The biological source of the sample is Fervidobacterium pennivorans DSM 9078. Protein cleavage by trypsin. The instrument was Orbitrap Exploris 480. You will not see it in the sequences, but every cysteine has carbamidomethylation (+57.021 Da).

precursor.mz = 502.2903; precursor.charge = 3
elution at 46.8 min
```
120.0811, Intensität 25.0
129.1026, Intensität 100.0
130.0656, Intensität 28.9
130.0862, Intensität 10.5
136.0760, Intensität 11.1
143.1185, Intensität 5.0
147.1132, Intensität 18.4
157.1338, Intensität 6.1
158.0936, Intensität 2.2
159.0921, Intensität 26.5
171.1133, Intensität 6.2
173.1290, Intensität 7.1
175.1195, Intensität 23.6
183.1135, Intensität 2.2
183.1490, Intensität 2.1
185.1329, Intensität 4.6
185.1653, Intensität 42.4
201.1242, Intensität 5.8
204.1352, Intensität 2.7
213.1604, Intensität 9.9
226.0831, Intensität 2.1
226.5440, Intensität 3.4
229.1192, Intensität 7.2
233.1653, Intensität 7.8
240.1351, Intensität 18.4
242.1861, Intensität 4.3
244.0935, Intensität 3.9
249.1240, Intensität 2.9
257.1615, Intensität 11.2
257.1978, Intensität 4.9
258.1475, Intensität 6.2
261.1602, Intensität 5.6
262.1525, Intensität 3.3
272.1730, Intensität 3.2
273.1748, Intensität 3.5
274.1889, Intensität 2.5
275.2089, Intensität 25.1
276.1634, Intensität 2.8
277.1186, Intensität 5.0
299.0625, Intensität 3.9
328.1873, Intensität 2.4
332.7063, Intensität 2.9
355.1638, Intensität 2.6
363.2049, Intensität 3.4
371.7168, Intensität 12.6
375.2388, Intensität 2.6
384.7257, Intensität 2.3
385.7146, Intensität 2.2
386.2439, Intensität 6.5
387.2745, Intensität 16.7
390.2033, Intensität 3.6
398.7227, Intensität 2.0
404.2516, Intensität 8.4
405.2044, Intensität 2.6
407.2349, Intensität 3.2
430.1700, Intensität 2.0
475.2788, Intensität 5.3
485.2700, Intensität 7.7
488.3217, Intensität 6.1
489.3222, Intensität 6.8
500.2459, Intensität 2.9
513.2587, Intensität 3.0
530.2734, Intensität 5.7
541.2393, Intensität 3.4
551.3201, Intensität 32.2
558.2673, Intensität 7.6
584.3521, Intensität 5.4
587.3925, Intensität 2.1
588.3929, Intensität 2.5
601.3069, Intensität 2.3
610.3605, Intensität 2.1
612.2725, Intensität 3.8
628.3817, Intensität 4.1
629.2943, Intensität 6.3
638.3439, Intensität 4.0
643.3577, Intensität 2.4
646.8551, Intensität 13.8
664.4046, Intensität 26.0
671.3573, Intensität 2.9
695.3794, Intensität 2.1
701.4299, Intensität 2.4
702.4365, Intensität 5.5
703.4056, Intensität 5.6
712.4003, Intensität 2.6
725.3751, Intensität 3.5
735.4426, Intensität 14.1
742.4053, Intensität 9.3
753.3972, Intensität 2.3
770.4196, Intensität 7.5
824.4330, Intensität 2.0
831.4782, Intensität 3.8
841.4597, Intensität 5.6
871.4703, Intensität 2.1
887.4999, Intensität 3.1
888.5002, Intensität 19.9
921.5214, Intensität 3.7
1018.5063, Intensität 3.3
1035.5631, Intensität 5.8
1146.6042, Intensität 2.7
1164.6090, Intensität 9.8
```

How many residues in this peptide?
It has 12 residues.

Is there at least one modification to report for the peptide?
Modifications to report: none.

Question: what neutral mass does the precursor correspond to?
1503.849 Da, i.e. (m/z − 1.00728) × 3.

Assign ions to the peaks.
147.11 y1, 275.21 y2, 404.25 y3, 551.32 y4, 276.16 y4^2, 664.40 y5, 332.71 y5^2, 735.44 y6, 921.52 y7, 1035.56 y8, 1164.61 y9, 646.86 y10^2, 213.16 b2, 770.42 b6, 385.71 b6^2, 841.46 b7, 129.10 y1-H2O, 130.09 y1-NH3, 257.20 y2-H2O, 386.24 y3-H2O, 1146.60 y9-H2O, 638.34 y10-NH3^2, 753.40 b6-NH3, 824.43 b7-NH3, 185.17 a2, 390.20 internal IFE, 430.17 internal ENW, 485.27 internal IKEN, 558.27 internal KENW, 120.08 imm(F), 159.09 imm(W)

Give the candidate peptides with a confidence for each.
#1 VIKENWAIFEKK, 0.99
Looks chimeric with: IGENVLISR/2 at m/z 500.79, with 171.11 b2, 175.12 y1, 262.15 y2, 375.24 y3, 488.32 y4, 587.39 y5, 701.43 y6, 887.50 y8